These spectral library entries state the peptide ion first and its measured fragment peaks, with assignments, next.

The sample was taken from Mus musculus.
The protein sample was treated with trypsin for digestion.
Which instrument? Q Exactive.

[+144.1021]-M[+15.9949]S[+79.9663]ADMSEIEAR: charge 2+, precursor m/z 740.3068
102.06 ... 9 <immonium E>, 112.09 ... 15 <immonium R-NH3>, 136.08 ... 13, 145.11 ... 51 <whole tag>, 145.11 ... 13, 158.09 ... 23 <y1-NH3>
175.12 ... 72 <y1>, 200.15 ... 20, 228.15 ... 10 <y2-H2O>, 229.13 ... 9 <y2-NH3>, 246.16 ... 100 <y2>, 262.15 ... 15
292.14 ... 10 <b1>, 297.17 ... 15, 340.21 ... 9, 361.17 ... 17 <b2-H3PO4>, 368.21 ... 15, 375.20 ... 11 <y3>
432.20 ... 9 <b3-H3PO4>, 483.23 ... 30, 488.28 ... 24 <y4>, 497.79 ... 11, 501.24 ... 9, 547.23 ... 5 <b4-H3PO4>
617.33 ... 5 <y5>, 659.31 ... 33, 659.36 ... 7, 668.32 ... 19, 704.36 ... 12 <y6>, 817.39 ... 5 <y7-H2O>
830.36 ... 18, 835.40 ... 55 <y7>, 950.43 ... 20 <y8>, 1021.46 ... 22 <y9>, 1090.48 ... 40 <y10-H3PO4>, 1108.49 ... 5
1147.50 ... 10, 1173.52 ... 54, 1191.53 ... 5, 1221.55 ... 7
Probability: 0.99

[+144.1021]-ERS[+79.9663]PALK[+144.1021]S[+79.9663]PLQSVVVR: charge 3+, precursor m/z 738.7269
110.07 ... 25, 112.09 ... 17 <immonium R-NH3>, 136.08 ... 22, 145.11 ... 20 <whole tag>, 158.09 ... 13 <y1-NH3>, 175.12 ... 99 <y1>
291.21 ... 19, 305.70 ... 16, 354.21 ... 24, 363.21 ... 25, 388.23 ... 16, 419.75 ... 14
430.25 ... 19 <b2>, 493.28 ... 12, 499.28 ... 52 <b3-H3PO4>, 526.83 ... 16 <b7-H3PO4 2+>, 535.83 ... 13, 559.36 ... 22 <y5>
561.34 ... 67, 570.34 ... 37, 592.31 ... 21, 610.33 ... 16 <b8-H3PO4 2+>, 619.89 ... 26 <y10-H3PO4 2+>, 667.74 ... 36
673.41 ... 100, 676.43 ... 13 <y11-H3PO4 2+>, 679.41 ... 94, 687.41 ... 26 <y6>, 706.40 ... 14, 734.88 ... 12
760.48 ... 38 <y13-H3PO4 2+>, 773.95 ... 14, 897.55 ... 99 <y8>, 937.56 ... 23, 938.06 ... 30, 946.56 ... 15
947.06 ... 20, 951.56 ... 21, 952.06 ... 38, 966.57 ... 27 <y9-H3PO4>
Probability: 0.99

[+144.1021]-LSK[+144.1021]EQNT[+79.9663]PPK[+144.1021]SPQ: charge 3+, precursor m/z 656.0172
110.07 ... 13, 145.11 ... 41 <whole tag>, 145.11 ... 20, 147.08 ... 20 <y1>, 153.10 ... 16, 175.12 ... 18
228.18 ... 8, 230.20 ... 7 <a1>, 232.14 ... 7, 244.13 ... 48 <y2>, 273.70 ... 16, 301.20 ... 25
359.74 ... 20, 370.26 ... 17 <int. PK[+144.1021]>, 373.74 ... 29 <b4 2+>, 388.23 ... 14, 399.24 ... 42 <y6 2+>, 423.77 ... 30
437.76 ... 33 <b5 2+>, 457.29 ... 7 <int. PK[+144.1021]S>, 467.31 ... 25 <int. PPK[+144.1021]>, 480.79 ... 7, 494.79 ... 47 <b6 2+>, 527.30 ... 16
527.80 ... 23, 536.30 ... 100 <b7-H3PO4 2+>, 536.34 ... 7, 554.34 ... 7 <int. PPK[+144.1021]S>, 570.83 ... 12, 603.36 ... 21 <y4>
623.36 ... 13 <parent-H3PO4 3+>, 700.41 ... 57 <y5>, 746.47 ... 19 <b4>, 797.46 ... 91 <y6>, 814.42 ... 8, 862.48 ... 8
874.53 ... 7 <b5>, 927.50 ... 25, 988.57 ... 14 <b6>, 1071.60 ... 7 <b7-H3PO4>
Probability: 0.98

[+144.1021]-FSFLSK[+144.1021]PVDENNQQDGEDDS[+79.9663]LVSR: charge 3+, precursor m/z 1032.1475
101.07 ... 31 <immonium Q>, 101.09 ... 20, 110.07 ... 96, 120.08 ... 31 <immonium F>, 136.08 ... 28, 145.11 ... 100 <whole tag>
145.11 ... 48, 155.08 ... 20, 159.09 ... 21, 167.08 ... 26, 169.13 ... 24, 175.12 ... 93 <y1>
195.11 ... 18, 226.12 ... 31, 228.18 ... 39, 231.10 ... 21, 262.15 ... 52 <y2>, 277.10 ... 51
291.22 ... 60, 292.18 ... 31 <b1>, 301.20 ... 26, 388.27 ... 22, 480.26 ... 21, 498.28 ... 44 <a3>
499.80 ... 32 <b6 2+>, 508.27 ... 30 <b3-H2O>, 526.28 ... 56 <b3>, 543.33 ... 39 <y5-H3PO4>, 639.36 ... 27 <b4>, 655.37 ... 38 <b9 2+>
655.88 ... 44 <b9 2+ isotope>, 658.35 ... 82 <y6-H3PO4>, 707.42 ... 18, 773.38 ... 25 <y7-H3PO4>, 834.43 ... 20, 854.49 ... 23
959.44 ... 68 <y9-H3PO4>, 980.58 ... 24 <b6-H2O>, 998.59 ... 29 <b6>, 1074.47 ... 23 <y10-H3PO4>
Probability: 0.90
Other possibilities: [+144.1021]-FSFLSK[+144.1021]PVDENNQQDGEDDSLVS[+79.9663]R (0.05)